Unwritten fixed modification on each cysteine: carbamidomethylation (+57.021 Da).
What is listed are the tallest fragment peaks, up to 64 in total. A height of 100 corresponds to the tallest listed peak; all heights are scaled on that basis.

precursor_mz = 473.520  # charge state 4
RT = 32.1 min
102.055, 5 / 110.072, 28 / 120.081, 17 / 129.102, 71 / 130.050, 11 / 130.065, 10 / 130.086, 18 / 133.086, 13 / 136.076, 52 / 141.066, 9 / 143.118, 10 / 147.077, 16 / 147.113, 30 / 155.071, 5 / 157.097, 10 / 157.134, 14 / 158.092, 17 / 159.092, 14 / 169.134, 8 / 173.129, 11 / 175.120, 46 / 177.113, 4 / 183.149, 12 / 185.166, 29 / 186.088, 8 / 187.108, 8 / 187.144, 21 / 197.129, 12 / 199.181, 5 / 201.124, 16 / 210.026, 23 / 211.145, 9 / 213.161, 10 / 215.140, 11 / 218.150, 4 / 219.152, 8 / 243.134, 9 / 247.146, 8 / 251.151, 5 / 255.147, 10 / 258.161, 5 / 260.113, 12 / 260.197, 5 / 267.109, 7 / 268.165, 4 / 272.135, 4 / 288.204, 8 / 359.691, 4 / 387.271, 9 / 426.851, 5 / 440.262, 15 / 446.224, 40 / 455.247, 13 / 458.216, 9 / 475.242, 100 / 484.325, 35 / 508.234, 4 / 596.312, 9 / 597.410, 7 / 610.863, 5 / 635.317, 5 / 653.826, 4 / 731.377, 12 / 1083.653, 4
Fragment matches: [(175.120, "y1"), (387.271, "y3"), (484.325, "y4"), (597.410, "y5"), (1083.653, "y9"), (610.863, "y10^2+"), (186.088, "b2"), (158.092, "a2"), (102.055, "imm E"), (110.072, "imm H")]
Ranking:
#1 NATLSALHEQTKLPIVR	strong
Chemical formula: C83H143N25O25
Calculated monoisotopic mass: 1890.0687 Da
Backbone bonds with an ion: 7 of 16
Protein: Dynein axonemal heavy chain 10 (DNAH10, Q8IVF4)
Residues: 287-303
Protein's organism: Homo sapiens

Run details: Species of origin: Homo sapiens. Protein digestion was performed with trypsin. For these spectra the fragmentation method was HCD.